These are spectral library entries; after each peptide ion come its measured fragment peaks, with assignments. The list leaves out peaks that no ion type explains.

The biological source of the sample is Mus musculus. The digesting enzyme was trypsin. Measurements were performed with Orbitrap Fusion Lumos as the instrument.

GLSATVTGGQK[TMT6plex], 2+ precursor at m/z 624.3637
919.543|13 y7, 818.496|26 y6, 719.427|100 y5, 701.417|4 y5-18, 618.379|69 y4, 561.358|27 y3, 504.336|12 y2, 487.309|4 y2-17, 412.220|6 b5-18, 376.277|37 y1
311.172|9 b4-18, 260.125|10 internal SAT, 258.146|15 b3, 242.114|22 internal SAT-18, 240.135|33 b3-18, 230.171|33 whole tag, 201.124|10 internal LS, 183.113|6 internal LS-18, 173.129|11 internal LS-28, 173.093|4 internal AT
171.113|16 b2, 159.077|10 internal SA, 143.118|23 a2
Confidence in the match: confident

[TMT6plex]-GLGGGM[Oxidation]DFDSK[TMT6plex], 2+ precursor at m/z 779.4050
1094.532|12 y9-64, 1037.510|6 y8-64, 1031.500|35 b9-64, 840.431|11 y5, 769.405|36 b7-64, 747.405|78 precursor-64^2+, 725.405|22 y4, 654.377|6 b6-64, 578.336|10 y3, 571.341|11 b5
514.320|8 b4, 463.308|77 y2, 457.298|12 b3, 400.276|20 b2, 376.276|25 y1, 372.282|28 a2, 287.192|27 b1, 259.197|7 a1, 230.171|100 whole tag
Confidence in the match: confident

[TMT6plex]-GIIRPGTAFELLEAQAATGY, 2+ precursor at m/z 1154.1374
1627.948|15 b13 isotope, 1626.947|12 b13, 1599.953|17 a13 isotope, 1598.951|13 a13, 1271.734|27 b10, 1243.738|18 a10, 978.594|13 b8-17, 914.026|26 b15^2+ isotope, 913.525|14 b15^2+, 849.996|27 b14^2+ isotope
849.496|17 b14^2+, 814.477|98 b13^2+ isotope, 813.976|65 b13^2+, 749.455|46 b12^2+, 693.414|63 b11^2+ isotope, 692.913|59 b11^2+, 669.462|12 b4, 652.436|24 b4-17, 636.370|100 b10^2+, 513.361|12 b3
400.276|17 b2, 372.281|10 a2, 271.141|14 internal AQA, 239.103|18 y2, 230.170|17 whole tag, 200.103|22 internal AQ, 182.081|18 y1, 155.082|11 internal PG, 136.076|12 immonium Y
Confidence in the match: confident

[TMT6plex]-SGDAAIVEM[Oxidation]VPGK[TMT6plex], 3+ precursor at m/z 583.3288
1119.557|2 b9, 1055.557|3 b9-64, 972.521|15 b8, 843.479|16 b7, 744.411|74 b6, 716.416|10 a6, 712.457|2 y5-64, 631.326|84 b5, 629.420|7 y4, 603.331|9 a5
560.289|18 b4, 530.351|100 y3, 489.252|16 b3, 433.298|27 y2, 376.277|21 y1, 376.155|4 internal VEM[Oxidation], 358.144|4 internal VEM[Oxidation]-18, 277.086|8 internal EM[Oxidation], 265.679|16 y3^2+, 259.075|6 internal EM[Oxidation]-18
230.171|19 whole tag, 229.119|7 internal VE
Confidence in the match: confident

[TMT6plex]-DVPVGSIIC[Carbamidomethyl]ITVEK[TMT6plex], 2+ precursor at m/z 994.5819
1170.639|4 b9, 1091.633|4 y7, 1010.610|6 b8, 978.550|7 y6, 897.526|8 b7, 869.530|4 a7, 818.520|3 y5, 784.442|14 b6, 766.431|5 b6-18, 705.436|11 y4
697.410|5 b5, 640.388|8 b4, 612.394|5 a4, 604.388|6 y3, 541.320|10 b3, 505.320|13 y2, 454.267|5 internal PVGSI, 444.266|35 b2, 416.272|33 a2, 376.277|29 y1
345.198|100 b1, 341.183|9 internal PVGS, 274.123|5 internal IC[Carbamidomethyl], 254.151|5 internal PVG, 230.171|47 whole tag, 197.129|6 internal VP, 169.134|7 internal VP-28
Confidence in the match: confident